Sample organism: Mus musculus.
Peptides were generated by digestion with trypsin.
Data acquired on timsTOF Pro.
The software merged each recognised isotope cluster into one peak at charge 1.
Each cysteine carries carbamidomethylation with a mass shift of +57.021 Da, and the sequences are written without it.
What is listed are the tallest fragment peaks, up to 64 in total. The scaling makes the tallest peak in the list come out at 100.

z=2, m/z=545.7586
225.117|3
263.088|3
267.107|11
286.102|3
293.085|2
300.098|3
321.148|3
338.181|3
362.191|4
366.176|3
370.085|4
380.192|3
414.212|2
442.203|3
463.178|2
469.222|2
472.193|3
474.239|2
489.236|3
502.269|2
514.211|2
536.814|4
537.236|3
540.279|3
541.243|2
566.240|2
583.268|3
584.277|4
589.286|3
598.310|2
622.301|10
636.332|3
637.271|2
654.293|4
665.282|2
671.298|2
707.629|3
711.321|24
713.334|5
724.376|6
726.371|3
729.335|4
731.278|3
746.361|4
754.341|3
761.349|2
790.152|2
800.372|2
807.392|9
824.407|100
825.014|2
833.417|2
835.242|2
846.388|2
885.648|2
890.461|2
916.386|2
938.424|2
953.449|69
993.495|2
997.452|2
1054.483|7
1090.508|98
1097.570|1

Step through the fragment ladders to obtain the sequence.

At charge 2+, a precursor m/z of 545.7586 gives a neutral mass of 1089.503 Da.

y series, C-terminal residue first, counted from water plus a proton (19.018):
y2 338.181: +319.163 = a gap that fits R + Y (order open)
y3 469.222: +131.041 = M
y4 583.268: +114.046 = N
y5 654.293: +71.025 = A
y6 711.321: +57.028 = G
y7 824.407: +113.086 = L/I
y8 953.449: +129.042 = E
Beyond the last y ion, up to the whole peptide (MH+): 137.06 = H

Here is the b series, read from the N-terminus and starting from a proton (1.007):
b2 267.107: +266.100 = a gap that fits E + H (order open)
b3 380.192: +113.085 = L/I
b? 622.301: +242.109 = a gap that fits E + L/I, or N + Q (order open)
b? 916.386: +294.085 = a gap that fits F + M(+15.99), or M + Y, or M(+15.99) + M(+15.99) (order open)
From the final b ion to the full peptide (MH+, water subtracted): 156.11 = R

b 916.386 plus y 338.181 differs from the neutral mass plus two protons by 163.05 = Y

The match is HELGANMYR (calculated mass 1089.503 Da). Telling L from I takes more than these masses.

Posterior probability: 99%
Peak labels:
824.407  y7
1090.508  prec
953.449  y8
711.321  y6
267.107  b2
622.301  b6
807.392  y7-NH3
654.293  y5
537.236  prec-NH3++
338.181  y2
380.192  b3
583.268  y4
469.222  y3
637.271  y5-NH3
566.240  y4-NH3
916.386  b8